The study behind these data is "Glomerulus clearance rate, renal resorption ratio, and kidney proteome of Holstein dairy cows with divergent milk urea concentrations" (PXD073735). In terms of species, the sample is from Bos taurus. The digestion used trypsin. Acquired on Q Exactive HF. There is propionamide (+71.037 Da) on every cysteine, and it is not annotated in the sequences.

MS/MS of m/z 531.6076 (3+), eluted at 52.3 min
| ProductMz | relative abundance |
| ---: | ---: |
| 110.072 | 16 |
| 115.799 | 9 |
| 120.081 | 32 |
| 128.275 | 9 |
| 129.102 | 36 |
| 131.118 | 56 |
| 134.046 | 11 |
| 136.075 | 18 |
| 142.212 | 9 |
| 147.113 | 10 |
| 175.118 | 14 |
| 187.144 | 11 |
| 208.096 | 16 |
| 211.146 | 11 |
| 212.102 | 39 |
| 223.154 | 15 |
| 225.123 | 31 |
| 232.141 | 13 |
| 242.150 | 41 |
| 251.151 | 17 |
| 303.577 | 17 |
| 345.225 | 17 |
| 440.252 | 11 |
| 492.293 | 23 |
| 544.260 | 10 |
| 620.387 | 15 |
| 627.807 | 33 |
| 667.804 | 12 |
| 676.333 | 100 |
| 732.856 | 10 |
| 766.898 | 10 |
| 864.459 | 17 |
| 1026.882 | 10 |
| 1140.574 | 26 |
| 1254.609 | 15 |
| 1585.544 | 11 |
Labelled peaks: [(120.08, "imm F"), (175.12, "y1"), (212.10, "int. PN"), (225.12, "b2-17"), (232.14, "y2"), (242.15, "b2"), (345.23, "y3"), (492.29, "y4"), (620.39, "y5"), (627.81, "y10^2+"), (676.33, "y11^2+"), (864.46, "y7"), (1140.57, "y9"), (1254.61, "y10")]
First choice: LQPNFEEDKFLGR
Estimated confidence: very strong
Alternative assignments: none
Elemental formula: C72H109N19O22
Calculated mass: 1591.7995 Da
Cleavages seen: 9 of 12
Protein match: Prostaglandin-H2 D-isomerase (PTGDS, O02853)
Position in protein: 30-42
Species: Bos taurus
Specificity: one end was not made by the enzyme
Stretches of unproven order: L1-Q2, F5-E6, E7-D8